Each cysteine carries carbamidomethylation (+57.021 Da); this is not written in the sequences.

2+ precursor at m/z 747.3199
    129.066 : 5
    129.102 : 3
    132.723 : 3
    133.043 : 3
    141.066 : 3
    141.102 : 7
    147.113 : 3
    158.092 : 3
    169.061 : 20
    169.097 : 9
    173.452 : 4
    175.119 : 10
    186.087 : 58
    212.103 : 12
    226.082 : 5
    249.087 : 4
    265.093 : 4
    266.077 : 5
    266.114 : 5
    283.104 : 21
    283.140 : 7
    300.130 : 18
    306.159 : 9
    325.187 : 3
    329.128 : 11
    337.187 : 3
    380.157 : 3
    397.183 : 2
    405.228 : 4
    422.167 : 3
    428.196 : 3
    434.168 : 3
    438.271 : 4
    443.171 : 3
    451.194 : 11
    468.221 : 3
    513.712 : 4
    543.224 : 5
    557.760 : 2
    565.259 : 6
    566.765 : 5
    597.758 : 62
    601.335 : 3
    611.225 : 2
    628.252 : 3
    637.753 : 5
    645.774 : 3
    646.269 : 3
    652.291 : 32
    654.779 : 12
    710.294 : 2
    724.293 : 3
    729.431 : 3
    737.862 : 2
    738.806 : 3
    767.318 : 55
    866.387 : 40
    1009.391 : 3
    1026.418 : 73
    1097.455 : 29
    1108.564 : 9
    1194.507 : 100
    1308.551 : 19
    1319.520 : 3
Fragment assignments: imm. C(cam) = 133.043; internal PA-CO = 141.102; a2 = 158.092; b2-NH3 = 169.061; internal PA = 169.097; y1 = 175.119; b2 = 186.087; internal NP = 212.103; b3-NH3 = 283.104; internal NPA = 283.140; b3 = 300.130; y2 = 306.159; internal PAC = 329.128; b4-NH3 = 380.157; b4 = 397.183; y3 = 405.228; internal PACV = 428.196; internal NPAC = 443.171; b5-NH3 = 451.194; b5 = 468.221; y8^2+ = 513.712; internal PACVD = 543.224; y4 = 565.259; y10^2+ = 597.758; b6-NH3 = 611.225; b6 = 628.252; y11-H2O^2+ = 645.774; y11-NH3^2+ = 646.269; y5 = 652.291; y11^2+ = 654.779; b7-NH3 = 710.294; p-NH3^2+ = 738.806; y6 = 767.318; y7 = 866.387; y8-NH3 = 1009.391; y8 = 1026.418; y9 = 1097.455; y10 = 1194.507; y11 = 1308.551; b12 = 1319.520
Candidates, best first: {"GQNPACVDSCVMR": 0.99}
Molecular formula: C57H96N20O21S3; Explained intensity: 88%; Bonds covered: 11 of 12; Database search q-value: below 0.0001; Source protein: Molybdopterin oxidoreductase, chain B (SMUL_0273, A0AA86AIZ3); Location: 127-139

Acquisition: The study's record names Sulfurospirillum multivorans and Sulfurospirillum cavolei NBRC 109482. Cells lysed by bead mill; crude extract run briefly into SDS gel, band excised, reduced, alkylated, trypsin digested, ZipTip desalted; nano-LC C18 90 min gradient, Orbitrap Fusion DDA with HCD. Sample details: material: cells; extract: crude extract, short SDS gel cleanup. Enzyme: trypsin. The measurements used Orbitrap Fusion as the mass spectrometer and HCD for fragmentation.